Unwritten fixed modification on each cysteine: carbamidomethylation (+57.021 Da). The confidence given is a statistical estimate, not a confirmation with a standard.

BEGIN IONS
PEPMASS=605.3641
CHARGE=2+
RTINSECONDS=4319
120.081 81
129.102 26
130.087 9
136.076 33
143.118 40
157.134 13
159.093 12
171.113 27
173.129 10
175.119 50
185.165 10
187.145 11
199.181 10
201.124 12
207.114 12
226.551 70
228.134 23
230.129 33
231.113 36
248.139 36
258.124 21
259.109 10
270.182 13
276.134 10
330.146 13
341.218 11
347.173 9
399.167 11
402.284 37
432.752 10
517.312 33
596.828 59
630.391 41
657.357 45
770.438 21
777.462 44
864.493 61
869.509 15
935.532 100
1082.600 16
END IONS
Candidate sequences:
1. AVGLVLPELNGK	90%
Mods: none
Calculated mass: 1208.7129 Da
Matched intensity: 19%
Cleavages seen: 5 of 11
Residues whose order the peaks leave open: A1-V2, P7-K12
Labelled peaks: 129.102: y1-H2O, 130.087: y1-NH3, 143.118: a2, 171.113: b2, 228.134: b3, 341.218: b4, 657.357: y6, 770.438: y7, 869.509: y8

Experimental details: Conditions of this sample: material: tomb wall material. Proteins were digested with trypsin. Data were collected on Orbitrap Exploris 480.